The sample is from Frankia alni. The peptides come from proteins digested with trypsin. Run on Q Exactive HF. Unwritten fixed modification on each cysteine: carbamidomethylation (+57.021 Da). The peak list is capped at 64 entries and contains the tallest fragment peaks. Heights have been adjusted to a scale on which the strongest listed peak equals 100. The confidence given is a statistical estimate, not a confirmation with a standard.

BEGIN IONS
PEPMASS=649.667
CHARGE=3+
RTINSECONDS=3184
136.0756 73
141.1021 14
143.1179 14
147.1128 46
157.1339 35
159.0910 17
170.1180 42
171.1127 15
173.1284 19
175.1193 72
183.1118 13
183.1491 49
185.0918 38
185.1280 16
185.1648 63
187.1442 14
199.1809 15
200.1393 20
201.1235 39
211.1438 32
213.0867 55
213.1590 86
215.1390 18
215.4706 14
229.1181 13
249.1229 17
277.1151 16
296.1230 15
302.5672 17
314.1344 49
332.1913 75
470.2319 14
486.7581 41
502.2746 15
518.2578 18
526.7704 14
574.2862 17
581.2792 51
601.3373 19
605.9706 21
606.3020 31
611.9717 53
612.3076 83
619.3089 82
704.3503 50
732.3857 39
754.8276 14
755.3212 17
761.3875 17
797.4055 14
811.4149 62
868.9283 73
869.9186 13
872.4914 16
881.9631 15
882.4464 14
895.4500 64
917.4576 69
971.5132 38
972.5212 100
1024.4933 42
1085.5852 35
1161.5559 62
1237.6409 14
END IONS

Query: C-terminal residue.
Residue: lysine (K).

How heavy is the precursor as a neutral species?
The value is 1945.979 Da, the product of (m/z − 1.00728) and 3.

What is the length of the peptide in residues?
17 amino acid residues.

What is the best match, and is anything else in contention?
  LPDTIFVHEYLTADGQK - near certain, 99%

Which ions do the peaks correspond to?
612.3076 = y16+++ M+1; 619.3089 = y6; 332.1913 = y3; 868.9283 = y15++; 136.0756 = Y immonium; 917.4576 = y16++; 895.4500 = y8; 1161.5559 = y10; 811.4149 = y14++; 213.0867 = int(PD); 611.9717 = y16+++; 581.2792 = y10++; 704.3503 = y12++; 314.1344 = int(PDT); 183.1491 = a2; 147.1128 = y1; 1024.4933 = y9; 732.3857 = y7; 185.0918 = int(PD-CO); 211.1438 = b2; 215.1390 = int(TI); 518.2578 = y5; 574.2862 = int(PDTIF); 296.1230 = int(PDT-H2O); 187.1442 = int(TI-CO); 526.7704 = b9++